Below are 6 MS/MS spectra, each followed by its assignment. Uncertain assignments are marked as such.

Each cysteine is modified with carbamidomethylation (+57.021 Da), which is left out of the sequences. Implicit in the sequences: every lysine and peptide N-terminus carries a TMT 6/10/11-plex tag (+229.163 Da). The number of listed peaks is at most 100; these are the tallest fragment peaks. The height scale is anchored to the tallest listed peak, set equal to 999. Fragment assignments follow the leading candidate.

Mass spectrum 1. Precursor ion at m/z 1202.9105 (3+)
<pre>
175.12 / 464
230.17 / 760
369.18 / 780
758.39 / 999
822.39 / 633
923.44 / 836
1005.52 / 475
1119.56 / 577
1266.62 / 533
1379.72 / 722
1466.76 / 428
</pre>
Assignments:
| m/z | ion |
|---|---|
| 175.12 | y_1 |
| 822.39 | y_6 |
| 923.44 | y_7 |
| 1005.52 | b_8 |
| 1119.56 | b_9 |
| 1266.62 | b_10 |
| 1379.72 | b_11 |
| 758.39 | y_6-64 |
| 369.18 | internal PSSP |
| 230.17 | whole tag |
Call: IASSSSENNFLSGS(+79.97)PSSPVGDILQTPQFQM(+15.99)R
Confidence: 25%
Lower-ranked matches: IASSSSENNFLSGSPSS(+79.97)PVGDILQTPQFQM(+15.99)R - 20%; IASSSSENNFLSGSPS(+79.97)SPVGDILQTPQFQM(+15.99)R - 5%
The peaks do not settle the modification site.

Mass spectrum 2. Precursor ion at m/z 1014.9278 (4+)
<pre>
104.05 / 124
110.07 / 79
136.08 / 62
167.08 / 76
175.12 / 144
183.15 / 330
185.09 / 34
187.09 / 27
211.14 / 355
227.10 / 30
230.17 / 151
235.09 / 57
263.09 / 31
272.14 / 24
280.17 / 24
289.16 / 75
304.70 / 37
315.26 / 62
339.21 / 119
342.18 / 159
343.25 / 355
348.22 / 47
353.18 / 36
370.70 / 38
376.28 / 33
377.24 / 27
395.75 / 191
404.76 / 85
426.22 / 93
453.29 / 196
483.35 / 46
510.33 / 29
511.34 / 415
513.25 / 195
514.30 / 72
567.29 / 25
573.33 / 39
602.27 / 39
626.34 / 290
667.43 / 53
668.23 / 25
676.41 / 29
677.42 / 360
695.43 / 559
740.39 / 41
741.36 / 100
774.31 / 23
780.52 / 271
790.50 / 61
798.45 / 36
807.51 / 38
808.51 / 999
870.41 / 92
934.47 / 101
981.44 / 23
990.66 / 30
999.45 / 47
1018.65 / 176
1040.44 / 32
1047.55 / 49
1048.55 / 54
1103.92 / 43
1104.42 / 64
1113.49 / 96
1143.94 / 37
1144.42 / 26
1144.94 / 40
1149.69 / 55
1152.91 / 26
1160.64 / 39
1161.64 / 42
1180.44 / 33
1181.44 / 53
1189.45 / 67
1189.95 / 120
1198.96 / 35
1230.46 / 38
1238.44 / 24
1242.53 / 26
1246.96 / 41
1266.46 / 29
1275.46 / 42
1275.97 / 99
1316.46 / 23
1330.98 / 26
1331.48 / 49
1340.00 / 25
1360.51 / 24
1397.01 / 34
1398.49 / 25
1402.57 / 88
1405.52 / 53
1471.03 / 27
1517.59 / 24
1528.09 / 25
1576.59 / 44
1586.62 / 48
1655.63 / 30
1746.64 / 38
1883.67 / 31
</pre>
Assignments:
| m/z | ion |
|---|---|
| 175.12 | y_1 |
| 289.16 | y_2 |
| 426.22 | y_3 |
| 513.25 | y_4 |
| 626.34 | y_5 |
| 741.36 | y_6 |
| 870.41 | y_7 |
| 999.45 | y_8 |
| 1113.49 | y_9 |
| 1242.53 | y_10 |
| 1402.57 | y_11 |
| 1517.59 | y_12 |
| 1152.91 | y_18(2+) |
| 1238.44 | y_20(2+) |
| 343.25 | b_1 |
| 511.34 | b_3 |
| 695.43 | b_5 |
| 808.51 | b_6 |
| 1018.65 | b_8 |
| 1149.69 | b_9 |
| 272.14 | y_2-17 |
| 981.44 | y_8-18 |
| 1586.62 | y_13-98 |
| 1746.64 | y_14-98 |
| 1103.92 | y_18-98(2+) |
| 1189.45 | y_20-98(2+) |
| 677.42 | b_5-18 |
| 790.50 | b_6-18 |
| 315.26 | a_1 |
| 483.35 | a_3 |
| 667.43 | a_5 |
| 780.52 | a_6 |
| 990.66 | a_8 |
| 167.08 | internal PS-18 |
| 183.15 | internal LP-28 |
| 185.09 | internal PS |
| 211.14 | internal LP |
| 235.09 | internal MM-28 |
| 263.09 | internal MM |
| 342.18 | internal PLM |
| 353.18 | internal PAPS |
| 602.27 | internal PLMME |
| 104.05 | imm M |
| 110.07 | imm H |
| 230.17 | whole tag |
| 1104.42 | y_18-98(2+)+i |
| 1189.95 | y_20-98(2+)+i |
Call: LPAPSLPLMMEGNGNGHEHCS(+79.97)DCENEEDISHNR as its M+1 isotope
Confidence: 90%
Chemical formula: C158[13C]4H253N49[15N]O62PS4 | Matched intensity: 73% | Residues whose order the peaks leave open: P2-A3, P4-S5, P7-L8, M10-N13, G14-N15, G16-S21

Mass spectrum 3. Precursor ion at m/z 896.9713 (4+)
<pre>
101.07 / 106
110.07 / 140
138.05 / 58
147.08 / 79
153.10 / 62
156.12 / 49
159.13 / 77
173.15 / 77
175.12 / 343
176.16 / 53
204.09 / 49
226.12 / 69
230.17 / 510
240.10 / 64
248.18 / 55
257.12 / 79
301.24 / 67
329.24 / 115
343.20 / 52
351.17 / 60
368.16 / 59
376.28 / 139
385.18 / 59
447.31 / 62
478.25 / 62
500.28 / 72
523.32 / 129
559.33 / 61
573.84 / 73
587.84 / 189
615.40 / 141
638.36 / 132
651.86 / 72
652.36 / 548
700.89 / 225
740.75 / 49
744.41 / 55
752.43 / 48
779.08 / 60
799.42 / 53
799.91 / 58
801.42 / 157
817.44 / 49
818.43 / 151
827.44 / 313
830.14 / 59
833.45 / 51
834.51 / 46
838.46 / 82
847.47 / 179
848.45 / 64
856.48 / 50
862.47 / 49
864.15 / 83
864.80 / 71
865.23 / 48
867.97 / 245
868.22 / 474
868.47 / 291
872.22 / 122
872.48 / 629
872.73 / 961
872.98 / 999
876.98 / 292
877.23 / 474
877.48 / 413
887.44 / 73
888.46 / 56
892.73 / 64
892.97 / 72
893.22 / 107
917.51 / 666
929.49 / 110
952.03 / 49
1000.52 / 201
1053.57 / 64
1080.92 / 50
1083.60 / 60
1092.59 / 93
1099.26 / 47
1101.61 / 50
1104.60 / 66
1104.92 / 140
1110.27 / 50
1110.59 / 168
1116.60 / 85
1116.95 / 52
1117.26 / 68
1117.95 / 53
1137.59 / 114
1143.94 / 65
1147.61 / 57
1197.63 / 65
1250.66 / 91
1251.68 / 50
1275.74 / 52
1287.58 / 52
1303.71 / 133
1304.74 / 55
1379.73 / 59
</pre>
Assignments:
| m/z | ion |
|---|---|
| 175.12 | y_1 |
| 500.28 | y_4 |
| 744.41 | y_6 |
| 801.42 | y_7 |
| 929.49 | y_8 |
| 1000.52 | y_9 |
| 1137.59 | y_10 |
| 1250.66 | y_11 |
| 917.51 | y_14(2+) |
| 329.24 | b_1 |
| 559.33 | b_3 |
| 523.32 | b_5(2+) |
| 587.84 | b_6(2+) |
| 1303.71 | b_7 |
| 652.36 | b_7(2+) |
| 700.89 | b_8(2+) |
| 779.08 | b_14(3+) |
| 952.03 | y_15-98(2+) |
| 1092.59 | y_18-98(2+) |
| 827.44 | b_11-98(2+) |
| 301.24 | a_1 |
| 872.48 | parent-98(4+) |
| 257.12 | internal AQG |
| 101.07 | imm Q |
| 110.07 | imm H |
| 230.17 | whole tag |
| 872.73 | parent-98(4+)+i |
| 872.98 | parent-98(4+)+2i |
Call: VTEKEEEPPSS(+79.97)PKEIHAQGPFPVER
Confidence: 95%
Chemical formula: C148[13C]12H254N36[15N]3O51P | Matched intensity: 51% | Organism: Rattus norvegicus | Residues whose order the peaks leave open: T2-E3, K4-E5, P9-S11, P12-E14, P20-F21, P22-E24

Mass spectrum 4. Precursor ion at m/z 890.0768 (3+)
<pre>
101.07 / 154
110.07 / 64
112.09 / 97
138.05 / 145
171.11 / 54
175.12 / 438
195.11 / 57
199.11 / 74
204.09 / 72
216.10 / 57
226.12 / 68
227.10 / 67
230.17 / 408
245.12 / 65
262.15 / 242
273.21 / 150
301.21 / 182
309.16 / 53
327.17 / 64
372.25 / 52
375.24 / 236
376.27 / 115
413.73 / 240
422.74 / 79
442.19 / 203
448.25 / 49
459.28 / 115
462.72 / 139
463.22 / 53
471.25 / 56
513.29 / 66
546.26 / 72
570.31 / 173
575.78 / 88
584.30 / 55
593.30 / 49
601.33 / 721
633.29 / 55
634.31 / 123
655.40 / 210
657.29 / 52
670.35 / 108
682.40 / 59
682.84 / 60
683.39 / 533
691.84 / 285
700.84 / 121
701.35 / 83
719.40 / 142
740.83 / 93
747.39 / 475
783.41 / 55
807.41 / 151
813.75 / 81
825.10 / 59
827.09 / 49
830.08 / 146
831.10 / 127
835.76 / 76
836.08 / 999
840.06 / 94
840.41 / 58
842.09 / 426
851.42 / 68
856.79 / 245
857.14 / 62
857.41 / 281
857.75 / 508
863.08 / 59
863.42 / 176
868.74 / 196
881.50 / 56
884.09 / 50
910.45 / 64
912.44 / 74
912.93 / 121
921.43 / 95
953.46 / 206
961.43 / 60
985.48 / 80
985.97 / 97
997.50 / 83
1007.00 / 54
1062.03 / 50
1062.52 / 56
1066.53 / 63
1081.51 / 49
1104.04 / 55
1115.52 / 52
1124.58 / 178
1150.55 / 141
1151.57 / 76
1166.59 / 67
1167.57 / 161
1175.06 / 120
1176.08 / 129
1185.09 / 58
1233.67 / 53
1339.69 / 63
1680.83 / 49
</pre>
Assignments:
| m/z | ion |
|---|---|
| 175.12 | y_1 |
| 262.15 | y_2 |
| 375.24 | y_3 |
| 601.33 | y_5 |
| 462.72 | y_7(2+) |
| 633.29 | y_10(2+) |
| 740.83 | y_12(2+) |
| 961.43 | y_16(2+) |
| 301.21 | b_1 |
| 448.25 | b_2 |
| 634.31 | b_4 |
| 747.39 | b_5 |
| 245.12 | y_2-17 |
| 584.30 | y_5-17 |
| 670.35 | y_6-98 |
| 413.73 | y_7-98(2+) |
| 471.25 | y_8-98(2+) |
| 1167.57 | y_10-98 |
| 691.84 | y_12-98(2+) |
| 513.29 | b_3-64 |
| 570.31 | b_4-64 |
| 683.39 | b_5-64 |
| 881.50 | b_7-64 |
| 1124.58 | b_9-64 |
| 273.21 | a_1 |
| 719.40 | a_5 |
| 857.41 | parent-98(3+) |
| 868.74 | parent-64(3+) |
| 309.16 | internal PTQ-18 |
| 327.17 | internal PTQ |
| 442.19 | internal PTQD |
| 101.07 | imm Q |
| 112.09 | imm R-17 |
| 230.17 | whole tag |
| 857.75 | parent-98(3+)+i |
Call: AM(+15.99)EGIPTQDSQPEDRS(+79.97)PELSR
Confidence: 99%
Chemical formula: C103[13C]4H176N30[15N]O44PS | Matched intensity: 51% | Organism: Rattus norvegicus | Residues whose order the peaks leave open: E3-G4, P6-D9, S10-Q11, P12-D14, R15-S16, P17-E18

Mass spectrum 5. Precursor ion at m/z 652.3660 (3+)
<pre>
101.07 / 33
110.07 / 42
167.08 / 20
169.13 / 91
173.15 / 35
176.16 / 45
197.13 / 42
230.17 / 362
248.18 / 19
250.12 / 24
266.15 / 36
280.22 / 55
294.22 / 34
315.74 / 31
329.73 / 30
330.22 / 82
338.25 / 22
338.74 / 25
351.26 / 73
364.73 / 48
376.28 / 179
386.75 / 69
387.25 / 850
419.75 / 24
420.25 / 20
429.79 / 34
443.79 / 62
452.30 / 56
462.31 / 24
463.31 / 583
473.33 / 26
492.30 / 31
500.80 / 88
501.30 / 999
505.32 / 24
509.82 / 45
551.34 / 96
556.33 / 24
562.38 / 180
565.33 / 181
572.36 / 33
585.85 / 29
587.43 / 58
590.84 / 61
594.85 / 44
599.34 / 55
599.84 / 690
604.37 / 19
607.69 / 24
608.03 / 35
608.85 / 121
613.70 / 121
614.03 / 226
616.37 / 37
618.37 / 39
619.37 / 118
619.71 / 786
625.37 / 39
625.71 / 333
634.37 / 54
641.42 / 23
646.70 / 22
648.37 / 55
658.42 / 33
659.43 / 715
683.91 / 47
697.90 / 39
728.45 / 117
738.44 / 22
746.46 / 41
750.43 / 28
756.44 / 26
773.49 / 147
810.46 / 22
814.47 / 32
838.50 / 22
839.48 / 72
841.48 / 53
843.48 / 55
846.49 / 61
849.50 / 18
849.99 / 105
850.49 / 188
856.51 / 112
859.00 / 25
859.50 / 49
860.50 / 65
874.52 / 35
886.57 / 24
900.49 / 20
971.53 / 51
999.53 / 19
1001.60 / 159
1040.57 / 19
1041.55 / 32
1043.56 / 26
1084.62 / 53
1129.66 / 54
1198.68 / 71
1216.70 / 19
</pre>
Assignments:
| m/z | ion |
|---|---|
| 376.28 | y_1 |
| 463.31 | y_2 |
| 562.38 | y_3 |
| 659.43 | y_4 |
| 330.22 | y_4(2+) |
| 587.43 | b_1 |
| 294.22 | b_1(2+) |
| 329.73 | b_2(2+) |
| 773.49 | b_3 |
| 387.25 | b_3(2+) |
| 886.57 | b_4 |
| 443.79 | b_4(2+) |
| 1001.60 | b_5 |
| 501.30 | b_5(2+) |
| 1129.66 | b_6 |
| 565.33 | b_6(2+) |
| 641.42 | y_4-18 |
| 728.45 | y_5-98 |
| 364.73 | y_5-98(2+) |
| 856.51 | y_6-98 |
| 971.53 | y_7-98 |
| 1084.62 | y_8-98 |
| 492.30 | b_5-18(2+) |
| 556.33 | b_6-18(2+) |
| 1198.68 | b_7-98 |
| 599.84 | b_7-98(2+) |
| 648.37 | b_8-98(2+) |
| 697.90 | b_9-98(2+) |
| 619.71 | parent-98(3+) |
| 646.70 | parent-17(3+) |
| 169.13 | internal PV-28 |
| 197.13 | internal PV |
| 101.07 | imm Q |
| 230.17 | whole tag |
Call: KADIDQS(+79.97)PVSK
Confidence: 99%
Chemical formula: C74[13C]12H147N17[15N]3O28P | Matched intensity: 67% | Organism: Rattus norvegicus | Residues whose order the peaks leave open: none

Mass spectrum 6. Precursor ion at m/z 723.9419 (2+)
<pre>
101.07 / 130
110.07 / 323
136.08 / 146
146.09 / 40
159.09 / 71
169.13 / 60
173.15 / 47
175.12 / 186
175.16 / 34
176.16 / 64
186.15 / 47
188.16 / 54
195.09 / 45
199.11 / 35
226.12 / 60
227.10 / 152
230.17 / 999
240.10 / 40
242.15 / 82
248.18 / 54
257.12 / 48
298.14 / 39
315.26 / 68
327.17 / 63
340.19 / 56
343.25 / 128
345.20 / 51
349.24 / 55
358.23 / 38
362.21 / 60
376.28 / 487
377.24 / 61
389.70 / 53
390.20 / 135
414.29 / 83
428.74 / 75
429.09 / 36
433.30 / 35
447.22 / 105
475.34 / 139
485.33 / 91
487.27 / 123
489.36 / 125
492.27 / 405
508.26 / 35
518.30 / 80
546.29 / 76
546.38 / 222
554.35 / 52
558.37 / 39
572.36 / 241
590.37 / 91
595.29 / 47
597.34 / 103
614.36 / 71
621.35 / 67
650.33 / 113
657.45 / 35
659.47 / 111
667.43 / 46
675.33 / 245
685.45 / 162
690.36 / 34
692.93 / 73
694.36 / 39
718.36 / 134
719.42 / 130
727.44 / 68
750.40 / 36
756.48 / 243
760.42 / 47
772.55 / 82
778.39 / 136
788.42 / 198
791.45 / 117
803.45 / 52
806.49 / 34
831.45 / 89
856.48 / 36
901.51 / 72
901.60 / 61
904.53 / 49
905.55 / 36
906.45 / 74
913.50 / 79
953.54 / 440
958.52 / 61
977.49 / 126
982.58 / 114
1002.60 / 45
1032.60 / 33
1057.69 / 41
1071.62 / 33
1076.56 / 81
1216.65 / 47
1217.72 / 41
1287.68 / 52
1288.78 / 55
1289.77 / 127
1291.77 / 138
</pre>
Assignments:
| m/z | ion |
|---|---|
| 376.28 | y_1 |
| 489.36 | y_2 |
| 546.38 | y_3 |
| 659.47 | y_4 |
| 772.55 | y_5 |
| 901.60 | y_6 |
| 1057.69 | y_8 |
| 390.20 | b_1 |
| 447.22 | b_2 |
| 546.29 | b_3 |
| 675.33 | b_4 |
| 788.42 | b_5 |
| 901.51 | b_6 |
| 958.52 | b_7 |
| 1071.62 | b_8 |
| 362.21 | a_1 |
| 518.30 | a_3 |
| 760.42 | a_5 |
| 230.17 | whole tag |
Call: CGVEIIGLK
Confidence: 99%
Chemical formula: C59[13C]8H117N13[15N]2O17S | Matched intensity: 31% | Organism: Rattus norvegicus | Residues whose order the peaks leave open: none

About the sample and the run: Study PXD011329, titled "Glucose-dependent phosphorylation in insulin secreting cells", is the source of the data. Taxon: Rattus norvegicus. RIPA lysis, TCEP reduction, iodoacetamide alkylation, methanol/chloroform precipitation, trypsin/LysC digestion, TMT10plex labelling and pooling, TiO2 phosphopeptide enrichment; nano RP-LC MS/MS on an LTQ Orbitrap Elite with C18 PepMap columns. Proteins were digested with trypsin. Which instrument? LTQ Orbitrap Elite.